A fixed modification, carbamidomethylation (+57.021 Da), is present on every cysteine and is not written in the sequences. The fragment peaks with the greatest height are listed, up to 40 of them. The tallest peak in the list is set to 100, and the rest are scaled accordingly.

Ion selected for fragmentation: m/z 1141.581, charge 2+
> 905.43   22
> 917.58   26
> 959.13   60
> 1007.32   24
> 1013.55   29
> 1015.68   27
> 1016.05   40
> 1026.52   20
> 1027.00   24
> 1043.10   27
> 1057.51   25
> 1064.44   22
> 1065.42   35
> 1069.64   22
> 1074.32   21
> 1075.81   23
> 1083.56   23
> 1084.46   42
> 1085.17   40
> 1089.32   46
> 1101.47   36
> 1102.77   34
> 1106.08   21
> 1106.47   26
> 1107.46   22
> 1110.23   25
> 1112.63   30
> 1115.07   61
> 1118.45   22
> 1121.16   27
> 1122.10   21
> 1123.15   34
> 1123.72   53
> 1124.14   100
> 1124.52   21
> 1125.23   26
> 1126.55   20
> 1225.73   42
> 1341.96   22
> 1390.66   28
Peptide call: DPLESIDSGVLVSEKFAEIFS
Match confidence: 90%
Modified residues: none
Formula: C103H160N22O36
Monoisotopic mass: 2281.1366 Da
Share of listed intensity explained: 21%
Cleavages seen: 6 of 20
Neutral mass: 2281.147 Da
Identified fragments: 1057.51 -> y9+, 1084.46 -> y20++, 1013.55 -> b10+, 1126.55 -> b11+, 1225.73 -> b12+, 959.13 -> b18++, 1089.32 -> b20++

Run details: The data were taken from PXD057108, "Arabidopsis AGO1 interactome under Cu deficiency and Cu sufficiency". Organism(s): Arabidopsis thaliana. The proteins were cleaved with trypsin. Instrument and fragmentation method: Orbitrap Fusion, CID. Fragments were measured at unit resolution, so match them within 0.5 m/z.